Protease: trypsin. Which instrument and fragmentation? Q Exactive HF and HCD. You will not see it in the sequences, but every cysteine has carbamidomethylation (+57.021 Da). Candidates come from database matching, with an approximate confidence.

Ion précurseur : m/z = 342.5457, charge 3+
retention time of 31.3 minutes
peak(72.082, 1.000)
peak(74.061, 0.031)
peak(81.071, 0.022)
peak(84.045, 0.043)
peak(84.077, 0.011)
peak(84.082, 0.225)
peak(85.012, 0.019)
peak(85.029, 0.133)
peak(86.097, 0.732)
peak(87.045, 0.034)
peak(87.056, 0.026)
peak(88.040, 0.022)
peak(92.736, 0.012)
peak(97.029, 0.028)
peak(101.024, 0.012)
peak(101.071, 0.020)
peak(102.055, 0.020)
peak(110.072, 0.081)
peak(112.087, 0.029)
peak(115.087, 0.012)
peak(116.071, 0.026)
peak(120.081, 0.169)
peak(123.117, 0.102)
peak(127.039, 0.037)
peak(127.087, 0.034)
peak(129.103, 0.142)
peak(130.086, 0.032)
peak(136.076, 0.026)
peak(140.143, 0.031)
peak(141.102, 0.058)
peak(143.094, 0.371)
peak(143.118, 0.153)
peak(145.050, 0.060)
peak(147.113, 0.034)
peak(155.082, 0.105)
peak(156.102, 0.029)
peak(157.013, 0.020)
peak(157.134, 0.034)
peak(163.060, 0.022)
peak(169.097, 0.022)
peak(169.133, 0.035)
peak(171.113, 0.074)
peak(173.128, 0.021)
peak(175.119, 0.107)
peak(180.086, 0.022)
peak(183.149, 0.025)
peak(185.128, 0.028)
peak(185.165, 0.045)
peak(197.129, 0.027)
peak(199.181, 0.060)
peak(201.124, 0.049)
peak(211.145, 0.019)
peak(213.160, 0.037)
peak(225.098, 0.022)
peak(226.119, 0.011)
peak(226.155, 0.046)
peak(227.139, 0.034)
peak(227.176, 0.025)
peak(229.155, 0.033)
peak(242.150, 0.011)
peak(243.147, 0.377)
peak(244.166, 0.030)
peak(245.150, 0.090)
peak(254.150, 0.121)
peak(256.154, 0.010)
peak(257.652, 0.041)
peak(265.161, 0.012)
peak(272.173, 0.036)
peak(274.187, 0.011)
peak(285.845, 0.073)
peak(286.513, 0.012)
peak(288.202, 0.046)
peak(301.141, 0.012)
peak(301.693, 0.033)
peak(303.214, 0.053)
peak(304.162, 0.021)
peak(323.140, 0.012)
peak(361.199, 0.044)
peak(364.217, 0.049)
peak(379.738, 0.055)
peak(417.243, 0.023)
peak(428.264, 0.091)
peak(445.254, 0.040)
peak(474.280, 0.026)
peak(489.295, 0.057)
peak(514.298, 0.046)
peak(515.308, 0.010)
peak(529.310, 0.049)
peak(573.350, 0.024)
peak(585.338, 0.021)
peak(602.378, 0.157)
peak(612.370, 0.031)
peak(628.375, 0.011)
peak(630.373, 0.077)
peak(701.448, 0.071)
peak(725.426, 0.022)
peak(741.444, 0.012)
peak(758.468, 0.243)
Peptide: VAPGVIWRK 0.99
PTMs: none
Monoisotopic mass: 1024.6182 Da
Explained intensity: 55%
Cleavages seen: 7 of 8
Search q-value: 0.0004
Observed mass: 1024.615 Da
Stretches of unproven order: V1-A2
What each peak is: imm V 72.082, y1²⁺ 74.061, imm K-NH3 84.082, imm L/I 86.097, imm R-NH3 112.087, int. PG-CO 127.087, y1-H2O 129.103, y1-NH3 130.086, int. AP-CO 141.102, a2 143.118, y1 147.113, int. PG 155.082, int. AP 169.097, b2 171.113, int. VI-CO 185.165, int. VI 213.160, int. APG 226.119, y3²⁺ 245.150, int. PGV 254.150, y7³⁺ 285.845, y4²⁺ 301.693, y2 303.214, y6²⁺ 379.738, y7²⁺ 428.264, y3 489.295, y4 602.378, y5 701.448, y6-NH3 741.444, y6 758.468